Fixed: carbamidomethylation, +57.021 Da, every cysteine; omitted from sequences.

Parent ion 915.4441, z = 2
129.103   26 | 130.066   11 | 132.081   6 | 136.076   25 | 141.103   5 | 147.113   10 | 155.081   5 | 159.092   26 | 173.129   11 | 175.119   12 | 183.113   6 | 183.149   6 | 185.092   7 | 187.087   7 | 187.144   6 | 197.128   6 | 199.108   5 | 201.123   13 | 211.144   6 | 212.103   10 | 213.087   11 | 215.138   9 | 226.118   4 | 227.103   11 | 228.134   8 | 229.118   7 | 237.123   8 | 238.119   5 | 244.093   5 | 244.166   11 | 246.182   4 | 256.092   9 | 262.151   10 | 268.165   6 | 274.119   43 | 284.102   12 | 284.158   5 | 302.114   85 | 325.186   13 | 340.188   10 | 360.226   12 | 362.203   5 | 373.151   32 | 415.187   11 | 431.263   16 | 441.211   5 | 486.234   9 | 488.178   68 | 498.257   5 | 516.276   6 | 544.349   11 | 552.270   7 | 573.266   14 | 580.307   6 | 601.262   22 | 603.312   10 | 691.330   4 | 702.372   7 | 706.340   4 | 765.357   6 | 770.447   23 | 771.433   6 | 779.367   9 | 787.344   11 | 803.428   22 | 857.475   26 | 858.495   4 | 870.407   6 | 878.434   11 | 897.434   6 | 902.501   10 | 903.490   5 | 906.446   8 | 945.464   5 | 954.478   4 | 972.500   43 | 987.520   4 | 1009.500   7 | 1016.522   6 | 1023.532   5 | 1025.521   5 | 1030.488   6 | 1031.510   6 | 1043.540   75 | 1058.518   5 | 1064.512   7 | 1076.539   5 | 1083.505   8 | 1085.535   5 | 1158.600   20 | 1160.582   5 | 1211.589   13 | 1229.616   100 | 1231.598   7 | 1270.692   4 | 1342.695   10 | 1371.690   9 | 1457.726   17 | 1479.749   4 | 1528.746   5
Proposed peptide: DWADIWADSPELANVK (high, 90%)
PTMs: none | Molecular formula: C83H120N20O27 | Precursor error: +5.7 ppm | Explained intensity: 59% | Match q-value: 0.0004
Assignments:
mz,ion
129.103,y1-H2O
147.113,y1
159.092,imm(W)
185.092,int. SP
199.108,int. PE-CO
201.123,int. DI-CO
227.103,int. PE
229.118,int. DI
246.182,y2
274.119,a2
284.102,b2-H2O
302.114,b2
340.188,int. PEL
360.226,y3
373.151,b3
431.263,y4
486.234,int. WADI
488.178,b4
544.349,y5
573.266,a5
601.262,b5
770.447,y7
787.344,b6
857.475,y8
972.500,y9
1025.521,y10-H2O
1043.540,y10
1229.616,y11
1342.695,y12
1457.726,y13

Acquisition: Organism of origin: Sordaria macrospora. The sample: material: mycelium; medium: biomalt maize medium (BMM), liquid; time: 3 days growth; extract: anti-TagRFP-T pulldown, in-gel tryptic digest. For digestion, trypsin was used. The data come from Q Exactive HF. The peak lists were processed by MaxQuant, which moves fragments of known charge to their 1+ m/z.